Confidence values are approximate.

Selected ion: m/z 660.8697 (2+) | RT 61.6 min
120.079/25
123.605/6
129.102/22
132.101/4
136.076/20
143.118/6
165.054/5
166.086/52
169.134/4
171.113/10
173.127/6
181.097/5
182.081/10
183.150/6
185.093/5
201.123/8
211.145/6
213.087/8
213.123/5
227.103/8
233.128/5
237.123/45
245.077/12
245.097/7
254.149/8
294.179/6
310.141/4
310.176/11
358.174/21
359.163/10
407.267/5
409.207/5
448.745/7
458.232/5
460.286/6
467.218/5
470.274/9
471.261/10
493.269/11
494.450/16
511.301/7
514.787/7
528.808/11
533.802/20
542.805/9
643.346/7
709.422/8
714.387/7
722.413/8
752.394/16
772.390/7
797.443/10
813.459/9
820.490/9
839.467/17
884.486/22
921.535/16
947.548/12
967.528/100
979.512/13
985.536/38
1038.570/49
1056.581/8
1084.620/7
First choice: M[+15.9949]PILKDVATVAF [very strong]
Calculated monoisotopic mass: 1319.7159 Da; Mass error: +6.8 ppm; Bonds covered: 9 of 11; Protein match: C-terminal-binding protein 1 (CTBP1, Q13363)
Annotated peaks:
120.079	immonium F
143.118	internal VA-CO
166.086	y1
171.113	internal VA
173.127	internal TV-CO
181.097	b2-CH4SO
183.150	internal PI-CO
201.123	internal TV
211.145	internal PI
237.123	y2
245.097	b2
294.179	b3-CH4SO
358.174	b3
407.267	b4-CH4SO
471.261	b4
493.269	b9^2
533.802	b10-H2O^2
542.805	b10^2
714.387	b6
813.459	b7
820.490	b8-CH4SO
884.486	b8
921.535	b9-CH4SO
967.528	b9-H2O
985.536	b9
1084.620	b10

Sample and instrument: Sample organism: Homo sapiens. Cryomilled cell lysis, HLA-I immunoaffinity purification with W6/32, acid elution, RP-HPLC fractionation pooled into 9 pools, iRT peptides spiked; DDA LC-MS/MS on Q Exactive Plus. Protease: none.